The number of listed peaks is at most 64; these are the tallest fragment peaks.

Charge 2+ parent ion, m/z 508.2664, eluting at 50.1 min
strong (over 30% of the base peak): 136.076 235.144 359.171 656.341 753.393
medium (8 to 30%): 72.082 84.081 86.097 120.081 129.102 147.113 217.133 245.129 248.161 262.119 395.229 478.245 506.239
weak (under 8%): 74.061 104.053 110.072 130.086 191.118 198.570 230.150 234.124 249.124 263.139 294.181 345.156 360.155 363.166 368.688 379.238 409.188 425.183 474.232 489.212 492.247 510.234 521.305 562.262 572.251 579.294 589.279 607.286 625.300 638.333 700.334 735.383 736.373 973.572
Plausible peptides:
#1 YVPFNFTK	99%
Modifications: none | Error: +0.8 ppm | Neutral mass: 1014.518 Da | Order not fixed by the main ion series: Y1-V2, F4-N5
Annotation:
* 72.082 = Imm-V
* 74.061 = Imm-T
* 84.081 = Imm-K-NH3
* 120.081 = Imm-F
* 129.102 = y1-H2O
* 130.086 = y1-NH3
* 136.076 = Imm-Y
* 147.113 = y1
* 230.150 = y2-H2O
* 234.124 = internal FN-CO
* 235.144 = a2
* 245.129 = b2-H2O
* 248.161 = y2
* 249.124 = internal FT
* 262.119 = internal FN
* 263.139 = b2
* 345.156 = internal NFT-H2O
* 359.171 = internal PFN
* 363.166 = internal NFT
* 368.688 = y6-NH3++
* 395.229 = y3
* 409.188 = internal FNF
* 492.247 = y4-NH3
* 506.239 = internal PFNF
* 510.234 = internal FNFT
* 607.286 = internal PFNFT
* 638.333 = y5-H2O
* 656.341 = y5
* 735.383 = y6-H2O
* 736.373 = y6-NH3
* 753.393 = y6

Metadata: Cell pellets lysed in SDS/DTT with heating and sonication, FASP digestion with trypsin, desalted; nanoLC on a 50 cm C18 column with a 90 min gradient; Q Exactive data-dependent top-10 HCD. Sample conditions: organism: Treponema phagedenis; material: cell pellet. The proteins underwent trypsin digestion. The instrument used was Q Exactive.